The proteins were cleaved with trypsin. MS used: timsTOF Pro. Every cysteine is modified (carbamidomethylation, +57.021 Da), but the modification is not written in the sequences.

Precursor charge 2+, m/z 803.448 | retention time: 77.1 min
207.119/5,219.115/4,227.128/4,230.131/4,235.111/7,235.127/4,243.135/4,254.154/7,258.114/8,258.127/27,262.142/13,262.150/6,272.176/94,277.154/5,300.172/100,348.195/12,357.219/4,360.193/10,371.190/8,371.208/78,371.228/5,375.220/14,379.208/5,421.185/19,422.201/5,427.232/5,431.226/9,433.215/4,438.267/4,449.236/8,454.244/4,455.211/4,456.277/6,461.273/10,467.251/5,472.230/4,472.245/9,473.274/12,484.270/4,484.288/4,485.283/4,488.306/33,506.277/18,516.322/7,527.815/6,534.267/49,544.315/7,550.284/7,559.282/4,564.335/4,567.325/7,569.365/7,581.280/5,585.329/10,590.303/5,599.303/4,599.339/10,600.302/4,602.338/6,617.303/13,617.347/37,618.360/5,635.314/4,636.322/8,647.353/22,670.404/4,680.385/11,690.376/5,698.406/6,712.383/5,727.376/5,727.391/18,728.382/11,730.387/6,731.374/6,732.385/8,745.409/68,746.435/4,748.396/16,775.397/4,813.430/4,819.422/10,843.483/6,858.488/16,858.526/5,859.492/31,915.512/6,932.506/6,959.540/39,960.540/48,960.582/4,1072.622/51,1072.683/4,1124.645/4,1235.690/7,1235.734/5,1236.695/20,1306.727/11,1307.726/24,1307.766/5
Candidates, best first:
* LWAYLTIQELLS[Formyl]K (confidence 0.85)
* LWAYLTIQELLSK[Formyl] (confidence 0.05)
Elemental formula: C77H120N16O21; Calculated mass: 1604.8814 Da; Explained intensity: 63%; Bond coverage: 10 of 12; Precursor neutral mass: 1604.881 Da
Peak annotations, taking the likeliest candidate: 243.135 (int. EL), 262.142 (y2+), 272.176 (a2+), 277.154 (int. YL), 300.172 (b2+), 357.219 (y3-H2O+), 371.190 (int. IQE), 371.208 (b3+), 375.220 (y3+), 421.185 (int. WAY), 449.236 (int. AYLT), 456.277 (int. LTIQ), 488.306 (y4+), 506.277 (a4+), 527.815 (y9-H2O++), 534.267 (b4+), 599.339 (y5-H2O+), 617.347 (y5+), 647.353 (b5+), 727.391 (y6-H2O+), 728.382 (y6-NH3+), 730.387 (b6-H2O+), 745.409 (y6+), 748.396 (b6+), 843.483 (b7-H2O+), 858.488 (y7+), 959.540 (y8+), 960.540 (y8+ isotope), 1072.622 (y9+), 1235.690 (y10+), 1306.727 (y11+)